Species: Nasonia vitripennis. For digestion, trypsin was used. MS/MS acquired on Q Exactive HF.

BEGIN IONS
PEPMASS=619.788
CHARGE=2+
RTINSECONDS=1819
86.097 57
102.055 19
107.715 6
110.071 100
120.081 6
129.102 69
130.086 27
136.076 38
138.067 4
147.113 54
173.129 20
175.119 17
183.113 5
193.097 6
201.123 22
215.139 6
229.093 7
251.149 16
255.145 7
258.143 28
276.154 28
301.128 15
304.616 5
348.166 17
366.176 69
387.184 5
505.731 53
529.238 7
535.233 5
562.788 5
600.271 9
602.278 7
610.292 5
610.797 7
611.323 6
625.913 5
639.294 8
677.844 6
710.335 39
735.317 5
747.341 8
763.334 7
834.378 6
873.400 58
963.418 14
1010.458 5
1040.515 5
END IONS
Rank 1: DLHYAYAEEK
Match confidence: confident
Runners-up: none close
Mods: none
Molecular formula: C56H79N13O19
Calculated mass: 1237.5615 Da
Explained intensity: 83%
Protein match: proteasome endopeptidase complex (A0A7M7T7S8)
Protein positions: 266-275
Protein's organism: Nasonia vitripennis
Order taken from the database: D1-L2
Identified fragments:
  110.071 immonium H
  129.102 y1-H2O
  366.176 b3
  873.400 y7
  86.097 immonium L/I
  147.113 y1
  505.731 y8^2+
  710.335 y6
  136.076 immonium Y
  258.143 y2-H2O
  276.154 y2
  130.086 y1-NH3
  201.123 a2
  102.055 immonium E
  348.166 b3-H2O
  251.149 internal LH
  301.128 internal HY
  963.418 b8
  600.271 b5
  639.294 y5
  529.238 b4
  763.334 b6
  834.378 b7
  1010.458 y8
  387.184 y3-H2O